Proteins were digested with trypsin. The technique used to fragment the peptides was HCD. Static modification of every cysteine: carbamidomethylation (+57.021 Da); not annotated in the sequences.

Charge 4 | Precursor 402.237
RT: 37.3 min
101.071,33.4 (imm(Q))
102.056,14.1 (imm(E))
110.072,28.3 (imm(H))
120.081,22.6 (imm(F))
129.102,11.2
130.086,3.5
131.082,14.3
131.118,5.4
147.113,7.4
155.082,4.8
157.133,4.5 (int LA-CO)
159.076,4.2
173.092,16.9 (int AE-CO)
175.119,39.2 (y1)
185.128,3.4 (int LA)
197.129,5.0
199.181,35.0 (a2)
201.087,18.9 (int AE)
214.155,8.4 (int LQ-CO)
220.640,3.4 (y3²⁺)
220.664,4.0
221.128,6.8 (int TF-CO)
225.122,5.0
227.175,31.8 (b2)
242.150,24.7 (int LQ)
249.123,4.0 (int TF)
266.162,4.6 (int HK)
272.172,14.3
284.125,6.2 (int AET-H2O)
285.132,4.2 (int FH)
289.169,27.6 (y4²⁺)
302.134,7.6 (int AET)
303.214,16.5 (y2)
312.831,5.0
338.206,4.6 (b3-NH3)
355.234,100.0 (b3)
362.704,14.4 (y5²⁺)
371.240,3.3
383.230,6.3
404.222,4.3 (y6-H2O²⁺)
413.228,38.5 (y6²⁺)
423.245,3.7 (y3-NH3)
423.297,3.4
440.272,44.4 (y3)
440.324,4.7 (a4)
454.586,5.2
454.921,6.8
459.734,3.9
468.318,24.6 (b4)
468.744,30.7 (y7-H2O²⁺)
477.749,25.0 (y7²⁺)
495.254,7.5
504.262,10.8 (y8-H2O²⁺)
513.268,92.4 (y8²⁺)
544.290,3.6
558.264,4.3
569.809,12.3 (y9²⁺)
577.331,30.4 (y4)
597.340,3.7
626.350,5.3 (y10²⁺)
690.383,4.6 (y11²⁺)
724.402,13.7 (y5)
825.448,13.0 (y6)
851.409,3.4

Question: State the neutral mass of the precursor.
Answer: In daltons, 1604.919, from (m/z − 1.00728) × 4.

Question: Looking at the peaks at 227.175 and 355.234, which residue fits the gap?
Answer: Between the peaks lies a gap of 128.059, matching glutamine (Q), for which the residue mass is 128.059.

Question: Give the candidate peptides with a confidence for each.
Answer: ILQLLAETFHHKR (almost certain, 99%)

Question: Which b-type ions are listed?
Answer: b2, b3 and b4.

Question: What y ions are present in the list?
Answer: y1, y2, y3, y4, y5, y6, y7, y8, y9, y10 and y11.

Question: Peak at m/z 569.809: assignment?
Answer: The peak at m/z 569.809 belongs to y9²⁺, i.e. the last 9 residues (LAETFHHKR), charge 2+.

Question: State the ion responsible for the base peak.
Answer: At m/z 355.234 the ion is b3, which denotes the first 3 residues (ILQ), charge 1+.